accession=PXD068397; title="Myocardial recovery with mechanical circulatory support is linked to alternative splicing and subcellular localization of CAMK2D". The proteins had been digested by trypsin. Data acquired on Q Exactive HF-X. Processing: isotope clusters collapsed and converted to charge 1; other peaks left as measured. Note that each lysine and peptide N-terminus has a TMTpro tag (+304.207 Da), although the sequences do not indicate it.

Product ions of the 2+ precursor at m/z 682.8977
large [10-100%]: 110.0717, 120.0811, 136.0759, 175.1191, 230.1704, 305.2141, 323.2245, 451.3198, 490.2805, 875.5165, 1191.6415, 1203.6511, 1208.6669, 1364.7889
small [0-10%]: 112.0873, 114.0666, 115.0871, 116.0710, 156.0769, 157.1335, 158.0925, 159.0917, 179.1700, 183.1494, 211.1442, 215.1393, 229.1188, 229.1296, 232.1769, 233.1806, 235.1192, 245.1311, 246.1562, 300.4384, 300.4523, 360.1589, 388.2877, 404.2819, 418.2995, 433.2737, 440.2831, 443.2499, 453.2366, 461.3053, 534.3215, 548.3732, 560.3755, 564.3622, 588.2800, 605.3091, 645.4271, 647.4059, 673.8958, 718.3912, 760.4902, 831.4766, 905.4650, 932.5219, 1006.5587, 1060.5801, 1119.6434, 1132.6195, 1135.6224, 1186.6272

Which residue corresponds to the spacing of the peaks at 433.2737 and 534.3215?
Subtraction gives 101.0478, which matches the residue mass of threonine (T) (101.0477).

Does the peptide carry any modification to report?
No, none to report.

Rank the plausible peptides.
* QTLLDMIAR	very high

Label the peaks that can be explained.
  490.2805 y4
  175.1191 y1
  1364.7889 precursor
  875.5165 b5
  305.2141 cleaved tag
  932.5219 y8
  1006.5587 b6
  433.2737 b1
  534.3215 b2
  647.4059 b3
  229.1296 y2-NH3
  158.0925 y1-NH3
  112.0873 R-NH3 immonium
  246.1562 y2
  831.4766 y7
  760.4902 b4
  605.3091 y5
  588.2800 y5-NH3
  718.3912 y6
  1119.6434 b7
  443.2499 internal TLLD
  360.1589 internal LDM
  673.8958 precursor-H2O^2+

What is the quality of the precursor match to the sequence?
theoretical_mz=682.8982; error=-0.7 ppm.

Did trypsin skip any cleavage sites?
Zero missed sites.

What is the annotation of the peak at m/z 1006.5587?
The peak at m/z 1006.5587 is the ion b6, which here means the first 6 residues (QTLLDM), charge 1+.

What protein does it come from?
Cullin-3 (CUL3, Q13618), residues 163 to 171.